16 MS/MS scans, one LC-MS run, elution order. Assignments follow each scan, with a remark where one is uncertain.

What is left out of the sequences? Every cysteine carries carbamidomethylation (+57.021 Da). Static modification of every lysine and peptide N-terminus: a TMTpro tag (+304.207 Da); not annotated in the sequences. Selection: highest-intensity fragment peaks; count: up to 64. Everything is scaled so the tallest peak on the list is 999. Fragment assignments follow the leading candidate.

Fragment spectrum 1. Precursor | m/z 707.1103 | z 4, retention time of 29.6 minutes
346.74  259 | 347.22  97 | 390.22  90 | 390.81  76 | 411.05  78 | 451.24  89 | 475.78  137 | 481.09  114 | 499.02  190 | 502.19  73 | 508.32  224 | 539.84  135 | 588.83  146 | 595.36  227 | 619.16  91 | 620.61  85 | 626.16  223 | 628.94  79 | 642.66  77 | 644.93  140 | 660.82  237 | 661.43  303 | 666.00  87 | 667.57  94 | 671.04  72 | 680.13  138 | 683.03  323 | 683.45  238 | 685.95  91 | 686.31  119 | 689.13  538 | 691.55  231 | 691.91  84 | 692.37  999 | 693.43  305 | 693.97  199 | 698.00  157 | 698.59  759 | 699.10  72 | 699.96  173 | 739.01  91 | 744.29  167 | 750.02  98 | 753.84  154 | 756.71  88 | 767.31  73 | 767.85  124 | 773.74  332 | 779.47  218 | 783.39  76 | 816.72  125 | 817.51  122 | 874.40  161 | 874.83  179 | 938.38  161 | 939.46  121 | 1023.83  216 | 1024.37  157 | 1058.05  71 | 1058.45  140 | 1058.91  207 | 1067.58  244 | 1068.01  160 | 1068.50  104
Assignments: 451.24 y1+ +K; 508.32 y2+ +G; 595.36 y3+ +S; 692.37 y4+ +P; 779.47 y5+ +S; 783.39 b5+; 660.82 b10++; 938.38 b15++; 683.03 b17+++ +GN; 1067.58 b18++ +S; 773.74 b20+++ +PS; 539.84 b8++ or y8++; 874.40 y14++ or b14++; 693.43 y4+ isotope
ID: GGQVHHGTQNPSQDQGNSPSGK - almost certain
PTMs: only the fixed ones
Matched intensity: 33%

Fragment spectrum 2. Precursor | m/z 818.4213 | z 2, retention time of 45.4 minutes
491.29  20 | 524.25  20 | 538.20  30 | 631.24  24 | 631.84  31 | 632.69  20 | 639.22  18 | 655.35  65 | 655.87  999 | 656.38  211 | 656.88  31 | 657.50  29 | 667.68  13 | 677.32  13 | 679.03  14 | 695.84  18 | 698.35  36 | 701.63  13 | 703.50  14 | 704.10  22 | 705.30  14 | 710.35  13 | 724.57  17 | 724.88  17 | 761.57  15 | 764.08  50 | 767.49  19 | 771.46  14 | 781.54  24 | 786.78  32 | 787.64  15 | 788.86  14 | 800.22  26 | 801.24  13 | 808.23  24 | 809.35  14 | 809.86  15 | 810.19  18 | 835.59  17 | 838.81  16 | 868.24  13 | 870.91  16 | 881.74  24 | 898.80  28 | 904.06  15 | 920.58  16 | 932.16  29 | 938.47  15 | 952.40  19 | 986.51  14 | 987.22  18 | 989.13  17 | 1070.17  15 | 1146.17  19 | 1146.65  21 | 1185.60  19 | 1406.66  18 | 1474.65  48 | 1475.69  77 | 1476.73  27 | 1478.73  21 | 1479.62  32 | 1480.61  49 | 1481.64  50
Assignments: 538.20 y2+ +SK; 698.35 y3+ +C
ID: GESCSLCSK - highly likely
PTMs: only the fixed ones
Matched intensity: 2%

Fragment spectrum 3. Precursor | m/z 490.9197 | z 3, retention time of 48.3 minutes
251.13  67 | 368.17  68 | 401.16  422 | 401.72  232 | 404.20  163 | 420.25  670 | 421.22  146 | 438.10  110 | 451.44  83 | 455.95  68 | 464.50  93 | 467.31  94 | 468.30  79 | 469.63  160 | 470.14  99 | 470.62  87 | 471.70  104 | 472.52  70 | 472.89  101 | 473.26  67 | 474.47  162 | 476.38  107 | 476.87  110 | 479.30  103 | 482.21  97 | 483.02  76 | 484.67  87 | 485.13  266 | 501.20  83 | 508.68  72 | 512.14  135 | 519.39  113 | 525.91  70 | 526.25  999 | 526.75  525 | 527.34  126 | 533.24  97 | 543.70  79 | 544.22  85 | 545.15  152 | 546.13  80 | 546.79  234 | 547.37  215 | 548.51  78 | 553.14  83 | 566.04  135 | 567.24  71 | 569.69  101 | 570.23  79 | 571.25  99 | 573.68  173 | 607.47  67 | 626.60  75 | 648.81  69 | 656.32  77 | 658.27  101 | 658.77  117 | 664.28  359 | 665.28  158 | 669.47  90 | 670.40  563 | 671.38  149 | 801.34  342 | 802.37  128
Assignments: 501.20 y3+ +YYR; 251.13 y3++; 664.28 y4+ +Y; 801.34 y5+ +H; 401.16 y5++; 469.63 y6++ +H; 526.25 y7++ +L; 420.25 b1+ +D; 533.24 b2+ +L; 670.40 b3+ +H; 404.20 b4++ +H; 648.81 b7++ +YYY; 485.13 parent-H2O+++; 421.22 b1+ isotope; 665.28 y4+ isotope; 671.38 b3+ isotope; 802.37 y5+ isotope
ID: DLHHYYYR - almost certain
PTMs: only the fixed ones
Matched intensity: 48%

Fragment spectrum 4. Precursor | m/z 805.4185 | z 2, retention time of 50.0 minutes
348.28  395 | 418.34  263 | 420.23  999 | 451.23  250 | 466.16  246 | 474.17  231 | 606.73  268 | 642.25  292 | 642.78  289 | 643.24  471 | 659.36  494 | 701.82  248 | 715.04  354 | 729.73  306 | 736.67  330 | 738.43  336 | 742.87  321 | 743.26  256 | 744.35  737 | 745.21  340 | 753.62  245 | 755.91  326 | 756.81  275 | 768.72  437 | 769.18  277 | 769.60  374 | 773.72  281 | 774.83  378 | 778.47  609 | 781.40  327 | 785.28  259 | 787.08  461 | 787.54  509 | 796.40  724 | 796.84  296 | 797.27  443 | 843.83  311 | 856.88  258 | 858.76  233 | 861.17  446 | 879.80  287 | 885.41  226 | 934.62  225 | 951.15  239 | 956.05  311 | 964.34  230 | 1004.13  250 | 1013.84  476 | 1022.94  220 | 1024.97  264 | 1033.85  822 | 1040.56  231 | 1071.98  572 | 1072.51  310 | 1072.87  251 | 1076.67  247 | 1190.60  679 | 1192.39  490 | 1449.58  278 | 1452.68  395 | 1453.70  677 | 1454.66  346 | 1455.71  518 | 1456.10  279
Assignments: 420.23 y4+; 951.15 y8+; 1192.39 y10+ +QL; 418.34 b1+ +I; 659.36 b3+ +QL; 787.54 b4+ +Q; 1190.60 b7+ +CQD; 642.25 b3-NH3+; 796.40 parent-H2O++
ID: IQLQCQDGSTR - highly likely
PTMs: only the fixed ones
Matched intensity: 20%

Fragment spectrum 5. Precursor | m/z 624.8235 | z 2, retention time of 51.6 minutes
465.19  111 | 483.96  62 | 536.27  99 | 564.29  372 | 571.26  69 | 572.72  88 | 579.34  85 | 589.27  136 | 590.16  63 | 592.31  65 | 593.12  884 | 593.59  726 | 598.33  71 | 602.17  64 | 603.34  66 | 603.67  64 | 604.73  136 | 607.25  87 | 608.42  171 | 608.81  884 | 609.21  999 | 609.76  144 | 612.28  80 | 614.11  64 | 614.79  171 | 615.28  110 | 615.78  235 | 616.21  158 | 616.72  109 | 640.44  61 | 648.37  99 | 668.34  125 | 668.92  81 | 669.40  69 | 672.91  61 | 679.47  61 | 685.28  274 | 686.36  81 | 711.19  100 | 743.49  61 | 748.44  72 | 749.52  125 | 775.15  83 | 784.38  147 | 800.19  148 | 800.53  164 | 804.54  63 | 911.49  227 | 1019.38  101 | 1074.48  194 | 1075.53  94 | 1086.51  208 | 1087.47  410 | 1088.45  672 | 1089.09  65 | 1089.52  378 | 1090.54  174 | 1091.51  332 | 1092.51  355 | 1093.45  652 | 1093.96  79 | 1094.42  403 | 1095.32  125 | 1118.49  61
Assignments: 685.28 y5+; 784.38 y6+ +V; 465.19 b1+ +C; 564.29 b2+ +V; 748.44 b4+ +PS; 911.49 b5+ +Y; 1074.48 b6+ +Y; 571.26 y4-NH3+; 536.27 a2+; 615.78 parent-H2O++; 686.36 y5+ isotope; 1075.53 b6+ isotope
ID: CVPSYYR - highly likely
PTMs: only the fixed ones
Matched intensity: 15%

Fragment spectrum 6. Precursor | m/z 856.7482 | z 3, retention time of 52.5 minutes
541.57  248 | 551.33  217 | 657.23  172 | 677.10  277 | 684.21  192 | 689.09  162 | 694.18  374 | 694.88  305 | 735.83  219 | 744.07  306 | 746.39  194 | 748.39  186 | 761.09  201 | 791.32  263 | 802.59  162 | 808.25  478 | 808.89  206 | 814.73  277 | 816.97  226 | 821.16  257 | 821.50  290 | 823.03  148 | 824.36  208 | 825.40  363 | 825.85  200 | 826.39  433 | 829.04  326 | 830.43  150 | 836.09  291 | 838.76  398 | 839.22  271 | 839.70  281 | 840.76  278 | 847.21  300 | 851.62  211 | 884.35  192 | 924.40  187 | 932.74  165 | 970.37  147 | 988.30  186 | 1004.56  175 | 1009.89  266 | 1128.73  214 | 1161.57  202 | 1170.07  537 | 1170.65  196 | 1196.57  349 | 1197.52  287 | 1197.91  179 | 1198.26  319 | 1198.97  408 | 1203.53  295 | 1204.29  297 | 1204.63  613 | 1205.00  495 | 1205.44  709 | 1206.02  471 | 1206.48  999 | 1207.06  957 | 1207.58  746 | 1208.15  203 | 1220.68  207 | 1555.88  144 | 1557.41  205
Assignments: 551.33 y4+; 825.40 y6+ +NC; 924.40 y7+ +V; 735.83 y9++ +NK; 970.37 b5+; 823.03 b8++ +QNK; 1009.89 b11++ +VNC; 1197.91 b14++ +FQT; 684.21 a3+
ID: SCCEEQNKVNCFQTR - highly likely
PTMs: only the fixed ones
Matched intensity: 10%

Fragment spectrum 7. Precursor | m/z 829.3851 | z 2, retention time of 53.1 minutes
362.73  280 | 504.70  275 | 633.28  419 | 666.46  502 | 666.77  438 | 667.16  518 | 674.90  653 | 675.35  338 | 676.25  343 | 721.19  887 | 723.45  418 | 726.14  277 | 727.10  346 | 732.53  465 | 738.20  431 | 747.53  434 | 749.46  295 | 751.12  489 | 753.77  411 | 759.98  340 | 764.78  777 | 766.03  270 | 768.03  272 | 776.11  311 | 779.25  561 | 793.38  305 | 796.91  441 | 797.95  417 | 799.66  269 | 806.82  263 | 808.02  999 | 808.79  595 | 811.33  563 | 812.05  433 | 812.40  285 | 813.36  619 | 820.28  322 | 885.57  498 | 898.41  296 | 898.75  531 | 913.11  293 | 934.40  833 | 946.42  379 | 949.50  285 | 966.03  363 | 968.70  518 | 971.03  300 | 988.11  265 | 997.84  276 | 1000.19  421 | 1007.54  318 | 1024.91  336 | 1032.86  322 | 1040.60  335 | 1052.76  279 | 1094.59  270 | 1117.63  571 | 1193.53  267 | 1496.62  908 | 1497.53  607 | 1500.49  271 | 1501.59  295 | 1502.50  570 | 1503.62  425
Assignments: 738.20 y6+; 934.40 y8+ +PV; 1094.59 y9+ +C; 1193.53 y10+ +V; 1007.54 b6+; 820.28 parent-H2O++
ID: CVCPVSNAMCR - highly likely
PTMs: only the fixed ones
Matched intensity: 9%

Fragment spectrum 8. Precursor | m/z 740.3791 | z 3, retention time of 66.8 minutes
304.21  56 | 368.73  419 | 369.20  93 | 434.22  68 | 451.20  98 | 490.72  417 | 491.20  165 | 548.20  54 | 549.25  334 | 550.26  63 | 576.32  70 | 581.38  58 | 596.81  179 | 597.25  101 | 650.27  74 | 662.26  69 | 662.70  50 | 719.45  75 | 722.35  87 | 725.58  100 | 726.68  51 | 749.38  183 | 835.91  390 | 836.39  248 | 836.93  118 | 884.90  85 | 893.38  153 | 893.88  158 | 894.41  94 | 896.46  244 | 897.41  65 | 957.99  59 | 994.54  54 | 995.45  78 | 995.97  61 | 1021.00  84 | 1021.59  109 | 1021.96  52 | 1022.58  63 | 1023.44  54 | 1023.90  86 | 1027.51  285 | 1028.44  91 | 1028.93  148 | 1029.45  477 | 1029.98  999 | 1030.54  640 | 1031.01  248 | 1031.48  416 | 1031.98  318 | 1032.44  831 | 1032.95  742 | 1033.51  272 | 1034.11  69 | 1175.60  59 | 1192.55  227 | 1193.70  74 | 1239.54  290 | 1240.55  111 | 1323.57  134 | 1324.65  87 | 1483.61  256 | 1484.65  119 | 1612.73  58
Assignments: 451.20 y1+ +K; 304.21 y2++ +R; 368.73 y3++ +E; 490.72 y5++ +ED; 548.20 y6++ +D; 1192.55 y7+ +P; 596.81 y7++; 1323.57 y8+ +M; 662.26 y8++; 835.91 y11++ +TVF; 893.88 y12++ +D; 549.25 b2+ +ED; 650.27 b3+ +T; 749.38 b4+ +V; 896.46 b5+ +F; 1027.51 b6+ +M; 1239.54 b8+ +PD; 1483.61 b10+ +ED; 1612.73 b11+ +E; 719.45 y3-NH3+; 1175.60 y7-NH3+; 550.26 b2+ isotope; 897.41 b5+ isotope; 1028.44 b6+ isotope; 1193.70 y7+ isotope; 1240.55 b8+ isotope; 1324.65 y8+ isotope; 1484.65 b10+ isotope
ID: EDTVFMPDEDERK - almost certain
PTMs: only the fixed ones
Matched intensity: 39%

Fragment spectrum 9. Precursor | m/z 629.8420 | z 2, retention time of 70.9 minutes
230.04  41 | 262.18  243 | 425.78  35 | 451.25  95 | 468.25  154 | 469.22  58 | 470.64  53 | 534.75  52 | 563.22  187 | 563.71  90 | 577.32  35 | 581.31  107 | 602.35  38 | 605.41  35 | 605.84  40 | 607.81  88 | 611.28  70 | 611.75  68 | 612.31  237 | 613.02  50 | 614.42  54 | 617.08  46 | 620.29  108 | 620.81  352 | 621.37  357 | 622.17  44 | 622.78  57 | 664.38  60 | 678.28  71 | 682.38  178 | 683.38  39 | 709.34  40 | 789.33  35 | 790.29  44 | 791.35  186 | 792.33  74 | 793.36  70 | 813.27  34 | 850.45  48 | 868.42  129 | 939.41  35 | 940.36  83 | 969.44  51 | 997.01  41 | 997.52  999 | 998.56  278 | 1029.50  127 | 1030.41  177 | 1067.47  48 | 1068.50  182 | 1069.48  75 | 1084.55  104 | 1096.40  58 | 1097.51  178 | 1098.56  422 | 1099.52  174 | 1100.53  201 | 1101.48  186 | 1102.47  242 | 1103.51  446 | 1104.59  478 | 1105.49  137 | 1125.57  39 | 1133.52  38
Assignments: 262.18 y2+ +SR; 577.32 y4+ +WE; 678.28 y5+ +T; 791.35 y6+ +L; 468.25 b1+ +Y; 581.31 b2+ +L; 682.38 b3+ +T; 868.42 b4+ +W; 997.52 b5+ +E; 1084.55 b6+ +S; 563.22 b2-H2O+; 664.38 b3-H2O+; 850.45 b4-H2O+; 620.81 parent-H2O++; 469.22 b1+ isotope; 683.38 b3+ isotope; 792.33 y6+ isotope; 998.56 b5+ isotope
ID: YLTWESR - almost certain
PTMs: only the fixed ones
Matched intensity: 38%

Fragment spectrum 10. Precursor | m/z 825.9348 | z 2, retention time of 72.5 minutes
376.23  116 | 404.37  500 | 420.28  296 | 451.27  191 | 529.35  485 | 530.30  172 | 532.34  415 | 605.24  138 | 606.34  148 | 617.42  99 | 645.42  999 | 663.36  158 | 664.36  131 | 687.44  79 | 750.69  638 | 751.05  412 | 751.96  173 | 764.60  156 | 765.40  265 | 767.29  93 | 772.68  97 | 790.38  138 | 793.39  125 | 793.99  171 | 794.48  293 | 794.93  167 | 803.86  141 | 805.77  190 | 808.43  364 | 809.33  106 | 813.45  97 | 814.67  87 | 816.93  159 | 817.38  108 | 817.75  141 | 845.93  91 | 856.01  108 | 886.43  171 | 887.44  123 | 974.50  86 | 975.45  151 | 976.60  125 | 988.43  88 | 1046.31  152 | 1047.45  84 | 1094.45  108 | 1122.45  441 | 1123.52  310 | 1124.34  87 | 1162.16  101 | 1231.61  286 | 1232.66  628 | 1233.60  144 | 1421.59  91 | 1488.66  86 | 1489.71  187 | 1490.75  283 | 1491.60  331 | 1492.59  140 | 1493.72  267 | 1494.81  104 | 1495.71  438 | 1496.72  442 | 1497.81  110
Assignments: 529.35 y5+; 886.43 y8+ +PLF; 1231.61 y11+ +GQC; 420.28 b1+ +D; 605.24 b3+ +GQ; 765.40 b4+ +C; 975.45 b6+ +PL; 1122.45 b7+ +F; 816.93 parent-H2O++; 530.30 y5+ isotope; 887.44 y8+ isotope; 1123.52 b7+ isotope
ID: DGQCPLFPVTGR - highly likely
PTMs: only the fixed ones
Matched intensity: 22%

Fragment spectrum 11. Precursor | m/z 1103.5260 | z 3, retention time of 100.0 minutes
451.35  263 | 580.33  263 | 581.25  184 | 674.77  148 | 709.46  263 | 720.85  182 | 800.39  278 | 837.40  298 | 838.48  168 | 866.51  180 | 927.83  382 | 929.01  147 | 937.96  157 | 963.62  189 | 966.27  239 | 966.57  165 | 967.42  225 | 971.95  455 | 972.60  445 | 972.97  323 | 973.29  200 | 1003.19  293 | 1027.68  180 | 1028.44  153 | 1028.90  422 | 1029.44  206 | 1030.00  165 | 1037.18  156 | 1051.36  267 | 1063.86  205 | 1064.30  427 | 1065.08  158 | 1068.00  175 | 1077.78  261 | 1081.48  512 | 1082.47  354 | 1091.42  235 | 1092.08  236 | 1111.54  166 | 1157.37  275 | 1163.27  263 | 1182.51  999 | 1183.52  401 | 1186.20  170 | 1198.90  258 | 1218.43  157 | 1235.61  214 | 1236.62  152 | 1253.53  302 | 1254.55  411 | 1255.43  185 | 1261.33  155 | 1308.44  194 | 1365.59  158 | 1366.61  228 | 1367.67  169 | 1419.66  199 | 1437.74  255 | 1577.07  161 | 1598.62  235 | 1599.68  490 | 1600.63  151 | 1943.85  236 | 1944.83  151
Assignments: 451.35 y1+ +K; 580.33 y2+ +E; 709.46 y3+ +E; 837.40 y4+ +Q; 966.57 y5+ +E; 1081.48 y6+ +D; 1182.51 y7+ +T; 1253.53 y8+ +A; 1366.61 y9+ +L; 1437.74 y10+ +A; 1598.62 b11+; 971.95 b14++ +SWA; 1028.90 b15++ +L; 1064.30 b16++ +A; 1365.59 b21++; 1235.61 y8-H2O+; 1419.66 y10-H2O+; 1163.27 y18-H2O++ or b18-H2O++; 838.48 y4+ isotope; 1082.47 y6+ isotope; 1183.52 y7+ isotope; 1367.67 y9+ isotope
ID: CVWDTGSSQCISWALATDEQEEK - almost certain
PTMs: only the fixed ones
Matched intensity: 43%

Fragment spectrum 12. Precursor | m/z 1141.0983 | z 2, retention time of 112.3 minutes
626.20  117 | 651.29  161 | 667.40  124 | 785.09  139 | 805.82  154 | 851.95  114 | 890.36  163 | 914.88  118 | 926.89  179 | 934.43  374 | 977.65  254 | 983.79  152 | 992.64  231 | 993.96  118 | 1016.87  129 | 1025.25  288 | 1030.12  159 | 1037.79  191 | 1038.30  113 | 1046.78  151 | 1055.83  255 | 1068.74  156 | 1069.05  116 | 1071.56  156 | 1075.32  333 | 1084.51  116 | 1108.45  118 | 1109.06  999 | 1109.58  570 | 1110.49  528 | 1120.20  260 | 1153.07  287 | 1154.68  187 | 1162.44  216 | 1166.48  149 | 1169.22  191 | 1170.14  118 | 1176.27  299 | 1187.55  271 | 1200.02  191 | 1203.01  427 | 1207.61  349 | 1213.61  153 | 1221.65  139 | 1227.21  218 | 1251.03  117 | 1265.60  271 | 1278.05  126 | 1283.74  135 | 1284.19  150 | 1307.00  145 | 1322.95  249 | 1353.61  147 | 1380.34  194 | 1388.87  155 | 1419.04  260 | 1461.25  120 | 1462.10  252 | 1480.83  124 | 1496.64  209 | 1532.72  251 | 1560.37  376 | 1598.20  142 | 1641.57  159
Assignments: 934.43 y8+; 1388.87 y13+; 651.29 b3+ +QM[Oxidation]A
ID: QM[Oxidation]AEIAVNAVLTVADMER - about even

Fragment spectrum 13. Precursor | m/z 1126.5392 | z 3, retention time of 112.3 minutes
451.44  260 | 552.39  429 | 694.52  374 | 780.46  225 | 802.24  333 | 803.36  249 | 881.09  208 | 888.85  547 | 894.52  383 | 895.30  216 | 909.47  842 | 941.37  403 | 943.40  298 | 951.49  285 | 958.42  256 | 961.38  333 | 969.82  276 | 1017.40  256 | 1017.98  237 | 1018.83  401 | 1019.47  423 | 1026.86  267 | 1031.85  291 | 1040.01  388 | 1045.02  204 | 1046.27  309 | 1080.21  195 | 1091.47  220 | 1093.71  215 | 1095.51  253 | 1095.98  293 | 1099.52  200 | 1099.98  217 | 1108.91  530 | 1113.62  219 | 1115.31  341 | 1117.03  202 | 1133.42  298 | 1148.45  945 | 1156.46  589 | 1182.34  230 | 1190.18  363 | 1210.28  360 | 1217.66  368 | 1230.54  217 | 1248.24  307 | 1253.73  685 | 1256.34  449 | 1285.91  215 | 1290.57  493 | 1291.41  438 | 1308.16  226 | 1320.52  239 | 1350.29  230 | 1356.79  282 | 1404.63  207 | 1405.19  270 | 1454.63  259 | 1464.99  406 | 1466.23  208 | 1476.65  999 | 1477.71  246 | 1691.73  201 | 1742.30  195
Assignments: 552.39 y2+ +TK; 780.46 y4+ +DL; 909.47 y5+ +E; 1454.63 y10+; 894.52 y12++ +WM[Oxidation]; 951.49 y13++ +N; 941.37 b6+; 1290.57 b8+ +WY; 1476.65 b10+ +SV; 888.85 b12++ +NW; 1026.86 b14++ +M[Oxidation]E; 1117.03 y16-H2O++; 1017.98 b14-H2O++; 1404.63 b21-H2O++; 1099.52 a7+; 1291.41 b8+ isotope; 1477.71 b10+ isotope
ID: STYLGDWYSVNWM[Oxidation]EDSDVEDLTK - highly likely
PTMs: oxidation on M13
Matched intensity: 31%

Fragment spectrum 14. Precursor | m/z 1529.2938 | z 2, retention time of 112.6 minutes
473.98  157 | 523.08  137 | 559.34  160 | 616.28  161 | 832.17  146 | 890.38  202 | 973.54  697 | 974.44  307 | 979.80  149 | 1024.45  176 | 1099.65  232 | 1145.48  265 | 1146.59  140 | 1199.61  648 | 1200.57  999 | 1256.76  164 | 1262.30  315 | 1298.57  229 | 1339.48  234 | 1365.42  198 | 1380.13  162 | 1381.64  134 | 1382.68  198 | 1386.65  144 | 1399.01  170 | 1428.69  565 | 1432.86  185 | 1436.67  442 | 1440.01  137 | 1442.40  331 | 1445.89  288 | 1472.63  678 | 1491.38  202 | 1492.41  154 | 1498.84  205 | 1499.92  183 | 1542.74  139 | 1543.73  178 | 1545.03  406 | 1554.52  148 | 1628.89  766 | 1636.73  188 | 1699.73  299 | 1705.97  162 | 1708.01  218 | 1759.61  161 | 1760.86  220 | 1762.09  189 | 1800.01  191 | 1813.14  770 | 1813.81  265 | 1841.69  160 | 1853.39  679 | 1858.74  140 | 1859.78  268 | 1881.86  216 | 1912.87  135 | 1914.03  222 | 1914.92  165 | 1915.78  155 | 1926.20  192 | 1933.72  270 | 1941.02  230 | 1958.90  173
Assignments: 890.38 y10+; 1199.61 y13+ +PIV; 1298.57 y14+ +V; 1542.74 y16+ +DE; 1800.01 y18+ +QE; 1912.87 y19+ +L; 973.54 b6+; 1145.48 b8+ +GD; 1386.65 b10+ +LQ; 1759.61 b13+ +EDE; 1858.74 b14+ +V; 1498.84 b11-NH3+; 1841.69 b14-NH3+; 974.44 b6+ isotope; 1146.59 b8+ isotope; 1499.92 b11-NH3+ isotope
ID: QALQLDGDLQEDEVPIVGIMATGGGAR - highly likely
PTMs: only the fixed ones
Matched intensity: 23%

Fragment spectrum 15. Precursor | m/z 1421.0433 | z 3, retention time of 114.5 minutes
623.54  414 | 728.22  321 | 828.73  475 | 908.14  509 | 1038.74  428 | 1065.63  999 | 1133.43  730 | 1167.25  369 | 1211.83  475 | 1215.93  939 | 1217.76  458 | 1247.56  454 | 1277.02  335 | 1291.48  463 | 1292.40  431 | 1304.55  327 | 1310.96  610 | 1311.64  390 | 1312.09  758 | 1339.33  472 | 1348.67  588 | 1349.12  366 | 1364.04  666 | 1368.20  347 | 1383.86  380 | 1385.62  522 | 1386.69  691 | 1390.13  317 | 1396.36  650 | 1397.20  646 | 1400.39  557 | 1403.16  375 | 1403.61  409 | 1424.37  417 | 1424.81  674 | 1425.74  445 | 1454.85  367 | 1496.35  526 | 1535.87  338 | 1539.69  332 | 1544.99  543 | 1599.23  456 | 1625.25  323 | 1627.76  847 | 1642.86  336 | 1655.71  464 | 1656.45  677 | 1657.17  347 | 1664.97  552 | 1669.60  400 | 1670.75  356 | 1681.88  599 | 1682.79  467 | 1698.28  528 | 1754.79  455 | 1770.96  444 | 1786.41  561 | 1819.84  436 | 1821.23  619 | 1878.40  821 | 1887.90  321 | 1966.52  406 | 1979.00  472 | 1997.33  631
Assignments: 623.54 y3+ +DGK; 1065.63 y7+; 1424.81 y10+ +PYV; 1539.69 y11+ +D; 1997.33 y15+; 1454.85 b10+; 1681.88 b12+ +VQ; 1133.43 b18++; 1599.23 b26++; 1655.71 b27++ +L; 1819.84 b30++ +TEV; 1425.74 y10+ isotope; 1682.79 b12+ isotope
ID: GTVCFYGHLDVQPADQGDGWLTDPYVLTEVDGK - highly likely
PTMs: only the fixed ones
Matched intensity: 22%

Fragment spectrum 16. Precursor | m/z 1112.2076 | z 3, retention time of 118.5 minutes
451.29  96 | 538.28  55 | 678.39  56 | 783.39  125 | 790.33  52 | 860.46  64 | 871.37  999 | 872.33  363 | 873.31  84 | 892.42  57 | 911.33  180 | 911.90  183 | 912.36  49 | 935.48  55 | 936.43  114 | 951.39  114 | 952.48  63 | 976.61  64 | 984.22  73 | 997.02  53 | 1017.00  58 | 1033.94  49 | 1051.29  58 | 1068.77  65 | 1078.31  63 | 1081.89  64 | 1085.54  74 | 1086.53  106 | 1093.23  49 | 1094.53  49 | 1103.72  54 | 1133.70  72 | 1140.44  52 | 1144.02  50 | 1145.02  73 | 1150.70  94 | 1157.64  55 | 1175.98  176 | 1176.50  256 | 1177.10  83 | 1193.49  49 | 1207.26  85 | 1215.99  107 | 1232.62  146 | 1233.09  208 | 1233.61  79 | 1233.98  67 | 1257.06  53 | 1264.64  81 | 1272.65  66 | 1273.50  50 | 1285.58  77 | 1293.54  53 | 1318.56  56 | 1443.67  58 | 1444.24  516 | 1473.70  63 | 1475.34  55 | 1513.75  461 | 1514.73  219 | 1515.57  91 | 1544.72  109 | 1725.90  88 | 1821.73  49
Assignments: 871.37 y7+; 1821.73 y15+; 911.33 y15++; 783.39 b4+; 1285.58 b8+; 1513.75 b10+ +DI; 1725.90 b12+ +PD; 976.61 b14++ +PE; 1176.50 b17++ +VNW; 1233.09 b18++ +I; 1475.34 b22++; 872.33 y7+ isotope; 1514.73 b10+ isotope
ID: DSLYPYLEDIPDPEVNWIPCNNPNR - highly likely
PTMs: only the fixed ones
Matched intensity: 43%

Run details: Sample source (organism): Macaca mulatta. The sample: run type: fraction series; material: seminal fluid; mixed conditions: pre-THC, moderate THC, heavy THC and post-discontinuation samples plus pooled reference. The peptides result from digestion with trypsin. The mass spectrometer was Orbitrap Fusion. MS2 resolution: low (0.5 m/z tolerance).